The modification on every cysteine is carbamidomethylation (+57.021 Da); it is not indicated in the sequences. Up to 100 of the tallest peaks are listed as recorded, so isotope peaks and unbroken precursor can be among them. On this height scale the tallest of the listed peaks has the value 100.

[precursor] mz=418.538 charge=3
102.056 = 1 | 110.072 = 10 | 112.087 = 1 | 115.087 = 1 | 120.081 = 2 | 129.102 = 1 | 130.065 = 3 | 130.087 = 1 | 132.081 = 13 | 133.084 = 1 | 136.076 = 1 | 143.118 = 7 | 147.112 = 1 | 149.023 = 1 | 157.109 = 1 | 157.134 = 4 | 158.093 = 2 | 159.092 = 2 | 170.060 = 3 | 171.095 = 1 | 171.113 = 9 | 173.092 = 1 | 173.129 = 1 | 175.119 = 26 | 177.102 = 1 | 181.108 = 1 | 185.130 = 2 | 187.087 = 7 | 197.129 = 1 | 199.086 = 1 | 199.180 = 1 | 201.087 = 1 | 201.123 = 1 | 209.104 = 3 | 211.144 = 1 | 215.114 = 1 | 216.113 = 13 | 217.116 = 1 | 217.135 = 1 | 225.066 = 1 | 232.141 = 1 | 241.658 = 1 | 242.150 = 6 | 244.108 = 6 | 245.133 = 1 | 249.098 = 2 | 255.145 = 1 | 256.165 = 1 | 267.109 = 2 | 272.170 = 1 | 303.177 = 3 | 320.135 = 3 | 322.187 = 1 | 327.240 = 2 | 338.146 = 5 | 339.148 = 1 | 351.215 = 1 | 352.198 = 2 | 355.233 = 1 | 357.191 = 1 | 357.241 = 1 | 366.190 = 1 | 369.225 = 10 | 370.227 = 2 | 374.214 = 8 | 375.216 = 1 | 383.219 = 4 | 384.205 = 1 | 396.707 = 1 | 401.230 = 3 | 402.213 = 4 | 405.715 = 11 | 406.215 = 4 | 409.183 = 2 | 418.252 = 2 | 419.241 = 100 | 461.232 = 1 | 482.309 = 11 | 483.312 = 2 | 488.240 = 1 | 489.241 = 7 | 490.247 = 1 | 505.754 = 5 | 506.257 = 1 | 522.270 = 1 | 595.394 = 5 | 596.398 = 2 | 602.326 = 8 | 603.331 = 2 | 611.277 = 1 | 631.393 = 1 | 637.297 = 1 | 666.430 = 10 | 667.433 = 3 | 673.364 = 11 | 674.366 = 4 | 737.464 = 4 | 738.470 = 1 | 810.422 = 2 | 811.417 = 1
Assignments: 102.056 (imm. E); 110.072 (imm. H); 112.087 (imm. R-NH3); 157.109 (y1-H2O); 157.134 (AL-CO internal); 158.093 (y1-NH3); 159.092 (imm. W); 173.092 (AE-CO internal); 175.119 (y1); 181.108 (HA-CO internal); 185.130 (AL internal); 201.087 (AE internal); 209.104 (HA internal); 215.114 (y2-NH3); 216.113 (a2); 217.116 (a2 M+1); 232.141 (y2); 244.108 (b2); 249.098 (EH-H2O internal); 267.109 (EH internal); 303.177 (y3); 320.135 (AEH-H2O internal); 322.187 (HAL internal); 338.146 (AEH internal); 339.148 (AEH internal M+1); 357.191 (y4-NH3); 374.214 (y4); 375.216 (y4 M+1); 396.707 (y8-H2O 2+); 405.715 (y8 2+); 406.215 (y8 2+ M+1); 409.183 (AEHA internal); 461.232 (y9-H2O 2+); 489.241 (y5); 490.247 (y5 M+1); 505.754 (y10 2+); 506.257 (y10 2+ M+1); 602.326 (y6); 603.331 (y6 M+1); 673.364 (y7); 674.366 (y7 M+1); 810.422 (y8)
Peptide call: GWAEHALDAAGR
Confidence: very strong
Alternative assignments: none found
Modifications: none; Formula: C54H80N18O17; Calculated mass: 1252.5949 Da; Bonds covered: 9 of 11; Protein match: cholesterol 7-desaturase (FRAAL3502, Q0RK15); Organism: Frankia alni; Neutral mass: 1252.592 Da; Residues whose order the peaks leave open: G1-W2, A3-E4
Probable second peptide in the scan: VAAILPPR, charge 2, m/z 418.77; its peaks: 171.113 (b2); 242.150 (b3); 272.170 (y2); 355.233 (b4); 369.225 (y3); 482.309 (y4); 595.394 (y5); 666.430 (y6); 737.464 (y7)

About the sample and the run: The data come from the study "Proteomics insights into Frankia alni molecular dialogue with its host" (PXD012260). The biological material was derived from Frankia alni ACN14a. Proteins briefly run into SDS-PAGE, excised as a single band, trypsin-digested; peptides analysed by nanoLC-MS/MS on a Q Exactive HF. Sample conditions: strain: ACN14a. Proteolysis was carried out with trypsin.